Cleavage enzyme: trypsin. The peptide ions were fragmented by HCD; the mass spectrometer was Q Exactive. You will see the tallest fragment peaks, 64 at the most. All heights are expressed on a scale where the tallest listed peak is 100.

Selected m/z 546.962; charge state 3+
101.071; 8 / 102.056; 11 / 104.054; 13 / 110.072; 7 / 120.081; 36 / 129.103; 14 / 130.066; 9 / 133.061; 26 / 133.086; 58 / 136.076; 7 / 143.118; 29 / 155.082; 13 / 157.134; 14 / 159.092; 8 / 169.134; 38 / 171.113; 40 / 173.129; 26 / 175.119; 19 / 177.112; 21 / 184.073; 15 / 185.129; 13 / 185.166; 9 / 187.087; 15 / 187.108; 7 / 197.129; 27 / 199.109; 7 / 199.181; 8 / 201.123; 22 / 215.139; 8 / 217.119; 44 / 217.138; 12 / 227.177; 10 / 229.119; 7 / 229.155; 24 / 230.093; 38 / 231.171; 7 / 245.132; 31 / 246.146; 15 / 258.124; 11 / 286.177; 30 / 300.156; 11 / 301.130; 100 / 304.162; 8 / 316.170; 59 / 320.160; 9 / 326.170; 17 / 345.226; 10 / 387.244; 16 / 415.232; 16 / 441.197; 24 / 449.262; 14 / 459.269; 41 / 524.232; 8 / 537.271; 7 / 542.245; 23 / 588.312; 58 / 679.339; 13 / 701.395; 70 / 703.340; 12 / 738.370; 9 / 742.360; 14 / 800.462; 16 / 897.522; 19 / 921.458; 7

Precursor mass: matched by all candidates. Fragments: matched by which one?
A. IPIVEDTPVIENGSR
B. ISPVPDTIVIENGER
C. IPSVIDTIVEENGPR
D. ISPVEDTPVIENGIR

Result: D, ISPVEDTPVIENGIR. Totals of matched b and y ions: 1 for A, 3 for B, 1 for C and 10 for D.

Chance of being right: 0.99
Fragment annotation:
  102.056 immonium E
  173.129 a_2
  175.119 y_1
  201.123 b_2
  326.170 int(PVE)
  345.226 y_3
  441.197 int(PVED)
  449.262 y_8^2
  459.269 y_4
  542.245 int(PVEDT)
  588.312 y_5
  701.395 y_6
  742.360 b_7
  800.462 y_7
  897.522 y_8